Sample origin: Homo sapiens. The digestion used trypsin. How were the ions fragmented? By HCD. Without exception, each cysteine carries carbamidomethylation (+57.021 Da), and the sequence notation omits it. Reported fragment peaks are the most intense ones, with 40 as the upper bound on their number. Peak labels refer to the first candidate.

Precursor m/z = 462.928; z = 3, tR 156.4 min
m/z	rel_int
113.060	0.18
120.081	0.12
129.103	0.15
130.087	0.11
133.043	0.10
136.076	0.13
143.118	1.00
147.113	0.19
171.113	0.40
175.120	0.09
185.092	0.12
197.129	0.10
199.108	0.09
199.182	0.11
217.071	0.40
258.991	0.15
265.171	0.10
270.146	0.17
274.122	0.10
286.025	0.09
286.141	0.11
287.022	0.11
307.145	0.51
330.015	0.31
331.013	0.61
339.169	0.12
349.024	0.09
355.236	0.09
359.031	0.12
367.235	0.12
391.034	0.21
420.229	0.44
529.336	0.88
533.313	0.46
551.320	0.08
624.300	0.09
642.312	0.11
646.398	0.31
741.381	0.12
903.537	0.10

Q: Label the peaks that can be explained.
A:
- 147.113: y1
- 307.145: y2
- 420.229: y3
- 533.313: y4
- 646.398: y5
- 903.537: y8
- 551.320: y10²⁺
- 171.113: b2
- 286.141: b3
- 642.312: b7
- 741.381: b8
- 129.103: y1-H2O
- 130.087: y1-NH3
- 624.300: b7-H2O
- 143.118: a2
- 199.108: PT internal
- 274.122: LC internal
- 133.043: imm. C(cam)

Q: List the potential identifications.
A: GLDPTGTVILLCK, 99%

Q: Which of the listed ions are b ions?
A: b2, b3, b7 and b8.

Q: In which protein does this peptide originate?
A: Superkiller complex protein 2 (SKIC2, Q15477), residues 708 to 720.